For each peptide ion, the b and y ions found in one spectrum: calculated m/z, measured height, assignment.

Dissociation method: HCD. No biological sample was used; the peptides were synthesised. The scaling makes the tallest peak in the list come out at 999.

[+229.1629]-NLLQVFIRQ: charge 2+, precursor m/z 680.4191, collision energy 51
147.076 80 y1
303.178 130 y2
344.213 829 b1
416.262 40 y3
457.297 999 b2
563.330 30 y4
570.381 789 b3
662.398 60 y5
698.440 659 b4
790.457 20 y6
797.508 80 b5
903.541 20 y7

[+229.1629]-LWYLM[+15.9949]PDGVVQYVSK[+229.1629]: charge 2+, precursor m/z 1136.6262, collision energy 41
343.254 999 b1
376.276 260 y1
463.308 450 y2
529.334 759 b2
562.376 230 y3
692.397 719 b3
725.440 220 y4
805.481 410 b4
853.498 150 y5
952.567 140 y6
1108.656 90 y8
1320.736 60 y10

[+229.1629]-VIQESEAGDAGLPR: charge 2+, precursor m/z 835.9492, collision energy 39
175.119 80 y1
272.172 180 y2
329.239 599 b1
385.256 20 y3
442.323 250 b2
513.314 999 y5
570.381 160 b3
628.341 20 y6
685.363 40 y7
699.424 140 b4
756.400 130 y8
786.456 70 b5
885.442 20 y9
915.498 100 b6
972.474 120 y10
986.536 50 b7
1043.557 30 b8
1101.517 80 y11
1158.584 150 b9
1229.576 120 y12
1286.643 80 b11
1342.660 160 y13
1399.727 20 b12
1496.779 20 b13